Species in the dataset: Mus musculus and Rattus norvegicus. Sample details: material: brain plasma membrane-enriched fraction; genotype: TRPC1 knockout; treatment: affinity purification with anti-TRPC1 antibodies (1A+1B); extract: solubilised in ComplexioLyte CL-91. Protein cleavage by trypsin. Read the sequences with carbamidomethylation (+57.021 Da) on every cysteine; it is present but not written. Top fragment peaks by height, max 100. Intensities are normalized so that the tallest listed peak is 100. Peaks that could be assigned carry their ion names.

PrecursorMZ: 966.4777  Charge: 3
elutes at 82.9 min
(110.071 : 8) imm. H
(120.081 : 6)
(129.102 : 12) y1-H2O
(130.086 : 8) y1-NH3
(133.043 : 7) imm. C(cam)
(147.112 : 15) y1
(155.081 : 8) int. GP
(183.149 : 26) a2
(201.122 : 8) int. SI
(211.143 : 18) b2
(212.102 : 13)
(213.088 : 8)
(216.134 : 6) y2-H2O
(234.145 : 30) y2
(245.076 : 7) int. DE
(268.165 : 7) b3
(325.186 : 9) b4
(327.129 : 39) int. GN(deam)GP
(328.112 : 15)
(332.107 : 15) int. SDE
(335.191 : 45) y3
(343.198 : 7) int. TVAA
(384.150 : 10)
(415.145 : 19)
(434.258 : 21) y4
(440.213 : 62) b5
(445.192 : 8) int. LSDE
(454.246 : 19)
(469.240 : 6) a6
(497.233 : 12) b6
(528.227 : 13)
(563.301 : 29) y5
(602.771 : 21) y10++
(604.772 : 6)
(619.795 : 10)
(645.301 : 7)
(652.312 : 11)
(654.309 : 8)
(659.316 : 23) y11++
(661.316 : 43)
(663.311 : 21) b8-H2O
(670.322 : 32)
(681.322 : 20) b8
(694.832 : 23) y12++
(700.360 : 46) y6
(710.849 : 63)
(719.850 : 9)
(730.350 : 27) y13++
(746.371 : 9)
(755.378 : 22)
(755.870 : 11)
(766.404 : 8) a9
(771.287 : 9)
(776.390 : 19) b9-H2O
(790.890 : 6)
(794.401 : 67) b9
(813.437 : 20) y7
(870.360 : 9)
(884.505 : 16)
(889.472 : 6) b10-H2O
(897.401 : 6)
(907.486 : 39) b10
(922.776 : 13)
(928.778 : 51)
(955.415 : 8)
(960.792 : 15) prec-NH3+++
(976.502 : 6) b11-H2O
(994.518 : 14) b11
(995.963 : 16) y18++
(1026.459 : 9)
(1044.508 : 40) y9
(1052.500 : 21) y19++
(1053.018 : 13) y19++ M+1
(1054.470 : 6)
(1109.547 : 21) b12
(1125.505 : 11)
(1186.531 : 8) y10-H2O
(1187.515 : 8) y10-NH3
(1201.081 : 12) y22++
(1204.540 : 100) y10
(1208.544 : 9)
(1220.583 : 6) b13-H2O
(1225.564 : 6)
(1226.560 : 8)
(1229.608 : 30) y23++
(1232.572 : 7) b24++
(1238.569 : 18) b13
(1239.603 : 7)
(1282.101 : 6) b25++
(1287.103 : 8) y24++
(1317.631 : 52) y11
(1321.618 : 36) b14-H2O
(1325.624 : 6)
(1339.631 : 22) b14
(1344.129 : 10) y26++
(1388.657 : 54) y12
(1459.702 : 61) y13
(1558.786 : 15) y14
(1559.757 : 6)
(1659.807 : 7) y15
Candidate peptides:
- PLGGN(deam)GPSILSDETVAAICCALHEVTSK	0.70
- LPGGN(deam)GPSILSDETVAAICCALHEVTSK	0.05
- something unlisted	0.25
Measured neutral mass: 2896.411 Da